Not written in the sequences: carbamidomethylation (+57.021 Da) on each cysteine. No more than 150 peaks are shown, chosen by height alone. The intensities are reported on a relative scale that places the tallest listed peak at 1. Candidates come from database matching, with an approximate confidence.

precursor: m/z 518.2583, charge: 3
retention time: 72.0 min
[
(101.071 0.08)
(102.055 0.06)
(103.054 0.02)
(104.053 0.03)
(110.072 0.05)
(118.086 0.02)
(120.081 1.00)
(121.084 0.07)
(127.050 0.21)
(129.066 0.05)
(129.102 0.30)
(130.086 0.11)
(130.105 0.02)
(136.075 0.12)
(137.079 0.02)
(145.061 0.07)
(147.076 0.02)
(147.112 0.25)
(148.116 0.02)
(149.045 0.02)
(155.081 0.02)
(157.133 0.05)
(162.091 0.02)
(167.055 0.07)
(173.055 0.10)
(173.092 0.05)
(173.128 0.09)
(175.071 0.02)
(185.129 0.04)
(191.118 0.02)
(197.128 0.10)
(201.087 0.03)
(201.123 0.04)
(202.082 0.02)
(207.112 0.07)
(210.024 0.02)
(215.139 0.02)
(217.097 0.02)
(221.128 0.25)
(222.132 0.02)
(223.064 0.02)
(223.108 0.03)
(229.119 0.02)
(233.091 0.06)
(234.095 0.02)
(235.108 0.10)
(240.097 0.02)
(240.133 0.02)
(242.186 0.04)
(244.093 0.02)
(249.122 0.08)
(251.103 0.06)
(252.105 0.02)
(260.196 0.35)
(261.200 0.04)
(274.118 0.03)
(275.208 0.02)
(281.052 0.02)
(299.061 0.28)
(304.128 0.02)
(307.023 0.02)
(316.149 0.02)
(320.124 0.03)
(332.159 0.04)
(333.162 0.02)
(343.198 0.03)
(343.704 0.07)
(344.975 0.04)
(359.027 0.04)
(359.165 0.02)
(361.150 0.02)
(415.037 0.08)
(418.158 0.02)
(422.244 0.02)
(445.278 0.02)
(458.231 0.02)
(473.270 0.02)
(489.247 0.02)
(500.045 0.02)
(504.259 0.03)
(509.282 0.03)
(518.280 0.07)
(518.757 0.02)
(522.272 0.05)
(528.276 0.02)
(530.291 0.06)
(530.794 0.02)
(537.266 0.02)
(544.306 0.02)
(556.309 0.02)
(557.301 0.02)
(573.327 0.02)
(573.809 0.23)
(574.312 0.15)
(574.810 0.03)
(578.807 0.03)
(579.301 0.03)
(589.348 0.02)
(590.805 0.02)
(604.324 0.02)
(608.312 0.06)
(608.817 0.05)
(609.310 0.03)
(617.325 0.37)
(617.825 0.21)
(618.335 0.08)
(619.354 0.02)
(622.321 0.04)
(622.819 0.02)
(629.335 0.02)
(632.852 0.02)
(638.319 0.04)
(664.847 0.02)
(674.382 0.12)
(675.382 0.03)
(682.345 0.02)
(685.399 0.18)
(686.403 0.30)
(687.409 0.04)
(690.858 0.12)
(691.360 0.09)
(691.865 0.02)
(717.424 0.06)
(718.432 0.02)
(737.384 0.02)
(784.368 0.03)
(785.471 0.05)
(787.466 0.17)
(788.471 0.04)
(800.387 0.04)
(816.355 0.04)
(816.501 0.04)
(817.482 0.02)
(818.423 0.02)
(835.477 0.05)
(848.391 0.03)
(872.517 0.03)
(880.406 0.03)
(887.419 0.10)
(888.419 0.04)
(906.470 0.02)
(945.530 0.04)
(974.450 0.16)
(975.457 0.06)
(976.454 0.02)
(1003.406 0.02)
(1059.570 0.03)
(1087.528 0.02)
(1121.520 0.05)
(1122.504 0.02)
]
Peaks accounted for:
| m/z | ion |
|---|---|
| 147.11 | y1 |
| 260.20 | y2 |
| 717.42 | y6 |
| 945.53 | y8 |
| 473.27 | y8^2 |
| 1059.57 | y9 |
| 530.29 | y9^2 |
| 573.81 | y10^2 |
| 617.33 | y11^2 |
| 690.86 | y12^2 |
| 173.06 | b2 |
| 320.12 | b3 |
| 129.10 | y1-H2O |
| 130.09 | y1-NH3 |
| 242.19 | y2-H2O |
| 682.35 | y12-NH3^2 |
| 145.06 | a2 |
| 316.15 | int(SDL) |
| 359.17 | int(RSD) |
| 418.16 | int(SSNE) |
| 102.06 | Imm-E |
| 120.08 | Imm-F |
| 121.08 | Imm-F M+1 |
| 130.11 | y1-H2O M+1 |
| 148.12 | y1 M+1 |
| 261.20 | y2 M+1 |
| 530.79 | y9^2 M+1 |
| 574.31 | y10^2 M+1 |
| 574.81 | y10^2 M+2 |
| 617.83 | y11^2 M+1 |
| 691.36 | y12^2 M+1 |
| 691.87 | y12^2 M+2 |
| 718.43 | y6 M+1 |
Rank 1: GDFSSNEVVRSDLK (confidence 0.99)
Precursor mass error: +0.1 ppm
Share of listed intensity explained: 42%
Bonds covered: 8 of 13
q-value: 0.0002
Protein match: FERM domain-containing protein 4A (FRMD4A, Q9P2Q2)
Residues whose order the peaks leave open: G1-D2, E7-V8, V9-D12

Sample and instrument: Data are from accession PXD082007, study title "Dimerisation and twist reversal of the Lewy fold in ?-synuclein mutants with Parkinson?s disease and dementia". Sample organism: Homo sapiens. Recorded for this sample: material: brain; extract: sarkosyl-insoluble fraction; method: label-free LC-MS/MS, Q Exactive Plus. The protease used was trypsin. Fragmentation used: HCD.